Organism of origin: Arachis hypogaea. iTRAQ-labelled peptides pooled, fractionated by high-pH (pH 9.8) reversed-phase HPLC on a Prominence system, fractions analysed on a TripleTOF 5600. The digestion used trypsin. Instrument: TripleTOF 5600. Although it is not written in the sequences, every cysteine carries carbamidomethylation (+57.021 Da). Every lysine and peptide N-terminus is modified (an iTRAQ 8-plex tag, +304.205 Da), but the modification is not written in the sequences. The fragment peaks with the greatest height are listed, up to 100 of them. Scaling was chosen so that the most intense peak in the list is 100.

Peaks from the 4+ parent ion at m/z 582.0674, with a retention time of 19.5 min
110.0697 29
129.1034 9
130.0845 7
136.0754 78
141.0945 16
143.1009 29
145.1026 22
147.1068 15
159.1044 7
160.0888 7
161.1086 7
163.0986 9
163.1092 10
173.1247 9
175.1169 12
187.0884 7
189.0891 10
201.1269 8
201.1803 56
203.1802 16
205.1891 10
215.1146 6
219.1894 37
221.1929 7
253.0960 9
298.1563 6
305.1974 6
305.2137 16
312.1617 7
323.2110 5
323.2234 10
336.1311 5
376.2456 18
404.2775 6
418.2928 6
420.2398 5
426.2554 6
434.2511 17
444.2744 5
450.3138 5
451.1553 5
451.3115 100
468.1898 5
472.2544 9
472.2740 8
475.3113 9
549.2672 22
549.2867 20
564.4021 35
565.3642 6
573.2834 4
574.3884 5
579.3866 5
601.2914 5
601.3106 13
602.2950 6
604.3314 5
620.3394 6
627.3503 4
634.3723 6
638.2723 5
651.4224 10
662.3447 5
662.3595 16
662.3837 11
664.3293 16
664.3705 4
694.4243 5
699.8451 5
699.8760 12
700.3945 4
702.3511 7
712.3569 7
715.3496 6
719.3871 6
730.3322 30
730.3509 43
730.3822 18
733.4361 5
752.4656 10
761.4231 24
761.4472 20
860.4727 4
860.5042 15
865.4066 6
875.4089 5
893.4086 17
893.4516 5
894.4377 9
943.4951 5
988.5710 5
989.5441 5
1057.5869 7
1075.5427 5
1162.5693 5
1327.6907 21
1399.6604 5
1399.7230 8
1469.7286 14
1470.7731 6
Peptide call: EDLVVQSHDAAYEIK
Chance of being right: 99%
Lower-ranked matches: nothing close
Mods: only the fixed ones
Mass error: -2.9 ppm
Explained intensity: 33%
Bond coverage: 10 of 14
Identified fragments: 451.3115 = y_1; 136.0754 = imm Y; 564.4021 = y_2; 110.0697 = imm H; 761.4231 = b_4; 1327.6907 = b_9; 549.2867 = b_2; 434.2511 = b_1; 662.3595 = b_3; 305.2137 = intact tag; 860.5042 = b_5; 1469.7286 = b_11; 1057.5869 = b_7-H2O; 634.3723 = a_3; 420.2398 = y_4-NH3++; 733.4361 = a_4; 988.5710 = b_6